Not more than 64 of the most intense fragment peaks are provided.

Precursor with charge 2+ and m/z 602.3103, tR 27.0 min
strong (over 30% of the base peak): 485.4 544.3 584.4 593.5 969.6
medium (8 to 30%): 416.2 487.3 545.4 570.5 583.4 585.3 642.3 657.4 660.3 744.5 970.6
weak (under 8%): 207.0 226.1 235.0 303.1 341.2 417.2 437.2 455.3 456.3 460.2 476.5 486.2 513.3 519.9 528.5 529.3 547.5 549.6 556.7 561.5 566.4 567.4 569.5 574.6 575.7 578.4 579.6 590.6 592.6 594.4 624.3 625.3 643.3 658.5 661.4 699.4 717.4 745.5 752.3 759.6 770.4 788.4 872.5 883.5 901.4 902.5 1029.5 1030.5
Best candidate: M[+15.9949]SPQSIGAIQR, probability 0.99
PTMs: oxidation on M1
Monoisotopic mass: 1202.6078 Da
Mass error: -1.4 ppm
Bonds covered: 9 of 10
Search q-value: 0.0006
Source protein: Helicase HerA-like C-terminal domain-containing protein (SAMN02745229_01983, A0A1M5Z3N8)
Location: 177-187
Precursor neutral mass: 1202.606 Da
Order taken from the database: M1-S2
Peak assignments:
485.4 y9(2+)
593.5 prec-18(2+)
544.3 y5
969.6 y9
642.3 b6-18
660.3 b6
744.5 y7
970.6 y9 isotope
545.4 y5 isotope
657.4 y6
416.2 y3
487.3 y4
303.1 y2
901.4 b9
235.0 b2
460.2 b4
745.5 y7 isotope
529.3 b5-18
788.4 b8
661.4 b6 isotope
1029.5 b10
872.5 y8
770.4 b8-18
883.5 b9-18
417.2 y3 isotope
658.5 y6 isotope
902.5 b9 isotope
717.4 b7
1030.5 b10 isotope

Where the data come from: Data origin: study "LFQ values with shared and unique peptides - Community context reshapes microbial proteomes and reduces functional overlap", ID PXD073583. Conditions of this sample: medium: YCFA medium. Digested with trypsin. Ions fragmented via CID. Fragments were measured at unit resolution, so match them within 0.5 m/z.